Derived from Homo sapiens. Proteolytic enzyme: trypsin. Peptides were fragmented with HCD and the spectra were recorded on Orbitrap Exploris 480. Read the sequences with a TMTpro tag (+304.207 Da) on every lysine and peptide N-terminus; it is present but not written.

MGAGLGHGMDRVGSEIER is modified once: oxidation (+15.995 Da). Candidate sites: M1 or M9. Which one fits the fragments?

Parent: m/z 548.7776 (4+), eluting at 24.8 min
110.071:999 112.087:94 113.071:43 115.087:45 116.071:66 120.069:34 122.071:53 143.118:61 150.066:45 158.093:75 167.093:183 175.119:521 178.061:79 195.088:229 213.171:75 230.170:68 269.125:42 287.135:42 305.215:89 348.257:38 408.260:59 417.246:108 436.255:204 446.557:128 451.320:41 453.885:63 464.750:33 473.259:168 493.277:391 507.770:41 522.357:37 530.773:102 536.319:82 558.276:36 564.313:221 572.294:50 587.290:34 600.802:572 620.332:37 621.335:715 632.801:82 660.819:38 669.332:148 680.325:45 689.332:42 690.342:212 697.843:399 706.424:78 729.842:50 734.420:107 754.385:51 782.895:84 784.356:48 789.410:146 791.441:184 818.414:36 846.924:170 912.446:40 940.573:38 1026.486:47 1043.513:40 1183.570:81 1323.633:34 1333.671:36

The modification must be on M9, not on M1, to fit b2 at 493.277, b3 at 564.313 and b4 at 621.335. The site is M9, that is, MGAGLGHGM[Oxidation]DRVGSEIER.

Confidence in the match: confident
Peak assignments:
  110.071 imm. H
  621.335 b4
  600.802 y11-CH4SO^2
  175.119 y1
  697.843 y13-CH4SO^2
  493.277 b2
  195.088 internal-GH
  564.313 b3
  690.342 y6
  436.255 b1
  791.441 b6
  167.093 internal-GH-CO
  473.259 y8^2
  789.410 y7
  417.246 y3
  734.420 b5
  530.773 y9^2
  112.087 imm. R-NH3
  305.215 tag ion
  632.801 y11^2
  536.319 a3
  706.424 a5
  158.093 y1-NH3
  408.260 a1
  729.842 y13^2
  287.135 y2-NH3
  1043.513 y9-NH3
  464.750 b7^2